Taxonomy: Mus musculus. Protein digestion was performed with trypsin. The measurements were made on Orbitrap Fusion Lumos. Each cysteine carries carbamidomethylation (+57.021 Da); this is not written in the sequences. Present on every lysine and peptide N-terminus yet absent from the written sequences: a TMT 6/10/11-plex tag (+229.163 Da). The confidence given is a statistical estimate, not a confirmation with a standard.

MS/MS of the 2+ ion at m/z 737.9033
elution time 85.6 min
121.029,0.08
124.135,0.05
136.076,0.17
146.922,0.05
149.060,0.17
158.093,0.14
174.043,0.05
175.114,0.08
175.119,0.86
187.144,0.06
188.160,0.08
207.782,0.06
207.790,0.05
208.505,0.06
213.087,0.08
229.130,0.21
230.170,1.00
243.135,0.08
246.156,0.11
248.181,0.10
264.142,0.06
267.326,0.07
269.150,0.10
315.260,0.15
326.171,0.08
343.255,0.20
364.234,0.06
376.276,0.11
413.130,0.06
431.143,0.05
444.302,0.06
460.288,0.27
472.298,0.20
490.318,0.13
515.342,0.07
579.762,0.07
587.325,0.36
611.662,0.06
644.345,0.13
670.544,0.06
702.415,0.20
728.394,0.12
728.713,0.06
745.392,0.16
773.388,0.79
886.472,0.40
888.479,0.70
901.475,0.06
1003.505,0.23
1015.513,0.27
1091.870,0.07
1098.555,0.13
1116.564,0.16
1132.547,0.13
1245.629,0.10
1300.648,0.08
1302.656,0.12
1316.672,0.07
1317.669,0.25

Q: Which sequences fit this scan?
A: LEN(+0.98)GEIETIAR
Assignment confidence: 99%

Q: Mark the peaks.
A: y1 at 175.119 | y2 at 246.156 | y4 at 460.288 | y6 at 702.415 | y8 at 888.479 | y9 at 1003.505 | y10 at 1132.547 | b1 at 343.255 | b2 at 472.298 | b3 at 587.325 | b4 at 644.345 | b5 at 773.388 | b6 at 886.472 | b7 at 1015.513 | b8 at 1116.564 | y1-NH3 at 158.093 | y2-NH3 at 229.130 | b8-H2O at 1098.555 | a1 at 315.260 | a2 at 444.302 | a5 at 745.392 | int(EI) at 243.135 | int(EN(+0.98)GE) at 431.143 | tag ion at 230.170